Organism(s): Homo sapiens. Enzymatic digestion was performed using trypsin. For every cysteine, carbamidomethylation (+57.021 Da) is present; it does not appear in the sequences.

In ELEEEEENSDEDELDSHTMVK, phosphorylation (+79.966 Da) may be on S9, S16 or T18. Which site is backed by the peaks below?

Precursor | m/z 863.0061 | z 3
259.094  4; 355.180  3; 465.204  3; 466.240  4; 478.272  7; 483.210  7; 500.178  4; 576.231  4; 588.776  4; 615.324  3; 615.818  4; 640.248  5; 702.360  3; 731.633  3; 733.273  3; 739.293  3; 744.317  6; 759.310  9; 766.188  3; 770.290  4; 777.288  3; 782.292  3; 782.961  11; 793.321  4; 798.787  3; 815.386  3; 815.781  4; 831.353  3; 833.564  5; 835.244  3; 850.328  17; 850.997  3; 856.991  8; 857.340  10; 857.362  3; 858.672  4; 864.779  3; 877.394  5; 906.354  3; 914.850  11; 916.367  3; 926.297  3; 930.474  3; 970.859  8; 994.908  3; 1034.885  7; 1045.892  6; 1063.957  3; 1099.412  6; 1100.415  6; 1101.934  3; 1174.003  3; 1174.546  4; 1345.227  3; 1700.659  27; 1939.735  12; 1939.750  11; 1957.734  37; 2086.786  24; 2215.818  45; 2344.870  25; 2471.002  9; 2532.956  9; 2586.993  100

S9, not S16, is consistent with y6 at 702.360, y8 at 930.474 and y10 at 1174.546. The evidence from y4 at 478.272, y8 at 930.474 and y10 at 1174.546 fits S9 and not T18. S9 is the site: ELEEEEENS(+79.97)DEDELDSHTMVK.

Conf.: 0.99
Interpreted peaks: 478.272 = y4, 615.324 = y5, 702.360 = y6, 930.474 = y8, 1174.546 = y10, 793.321 = y13(2+), 850.328 = y14(2+), 914.850 = y15(2+), 1957.734 = y16, 2086.786 = y17, 2215.818 = y18, 2344.870 = y19, 782.292 = y19(3+), 759.310 = b6, 744.317 = y13-H3PO4(2+), 906.354 = y15-NH3(2+), 1939.735 = y16-H2O, 970.859 = y16-NH3(2+), 994.908 = y17-H3PO4(2+), 1034.885 = y17-H2O(2+), 1099.412 = y18-H2O(2+), 483.210 = b4-H2O, 856.991 = p-H2O(3+), 857.340 = p-NH3(3+), 2586.993 = p, 259.094 = internal-EE